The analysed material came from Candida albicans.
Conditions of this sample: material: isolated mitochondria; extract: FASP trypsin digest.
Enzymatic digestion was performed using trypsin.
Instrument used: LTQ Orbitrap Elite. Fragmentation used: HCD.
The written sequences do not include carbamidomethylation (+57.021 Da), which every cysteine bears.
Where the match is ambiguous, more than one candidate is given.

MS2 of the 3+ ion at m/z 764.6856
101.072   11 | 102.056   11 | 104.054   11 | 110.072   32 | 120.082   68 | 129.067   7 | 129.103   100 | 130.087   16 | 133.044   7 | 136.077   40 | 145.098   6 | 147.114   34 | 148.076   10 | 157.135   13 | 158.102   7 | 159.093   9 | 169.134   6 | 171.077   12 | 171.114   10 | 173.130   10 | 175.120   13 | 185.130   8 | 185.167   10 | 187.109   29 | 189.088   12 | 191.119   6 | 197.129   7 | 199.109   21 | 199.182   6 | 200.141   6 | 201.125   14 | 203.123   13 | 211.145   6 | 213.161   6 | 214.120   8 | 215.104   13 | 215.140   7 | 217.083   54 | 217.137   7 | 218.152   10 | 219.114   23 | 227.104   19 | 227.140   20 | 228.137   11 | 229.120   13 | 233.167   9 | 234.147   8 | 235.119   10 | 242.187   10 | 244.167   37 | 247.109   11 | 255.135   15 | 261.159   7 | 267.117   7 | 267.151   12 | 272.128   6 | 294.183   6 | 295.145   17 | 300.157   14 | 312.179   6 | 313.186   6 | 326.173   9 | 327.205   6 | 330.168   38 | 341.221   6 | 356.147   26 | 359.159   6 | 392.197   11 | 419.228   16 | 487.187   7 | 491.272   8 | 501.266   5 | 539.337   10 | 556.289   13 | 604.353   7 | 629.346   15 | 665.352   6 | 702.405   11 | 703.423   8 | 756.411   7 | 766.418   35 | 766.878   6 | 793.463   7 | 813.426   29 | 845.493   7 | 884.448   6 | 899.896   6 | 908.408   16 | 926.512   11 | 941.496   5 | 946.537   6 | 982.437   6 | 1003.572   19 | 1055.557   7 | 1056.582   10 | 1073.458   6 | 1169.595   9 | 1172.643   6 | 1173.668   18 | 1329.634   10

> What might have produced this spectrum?
TDIFPEEMCNELGSLHSNAK, 0.99

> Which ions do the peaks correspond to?
102.056 → immonium E
104.054 → immonium M
110.072 → immonium H
120.082 → immonium F
129.103 → y1-H2O
130.087 → y1-NH3
133.044 → immonium C(cam)
147.114 → y1
189.088 → a2
200.141 → y2-H2O
201.125 → y2-NH3
217.083 → b2
218.152 → y2
300.157 → int. ELG
330.168 → b3
356.147 → int. PEE
419.228 → y4
487.187 → int. PEEM
556.289 → y5
756.411 → y7
813.426 → y8
899.896 → y16-NH3²⁺
908.408 → y16²⁺
926.512 → y9
1055.557 → y10
1073.458 → b19²⁺
1169.595 → y11
1329.634 → y12

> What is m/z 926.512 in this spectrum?
Ion: y9. m/z: 926.512. Corresponds to the last 9 residues (LGSLHSNAK), charge 1+.

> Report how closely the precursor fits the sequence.
Using the theoretical m/z of 764.6806, one obtains an error of +6.6 ppm.

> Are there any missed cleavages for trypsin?
Zero missed sites.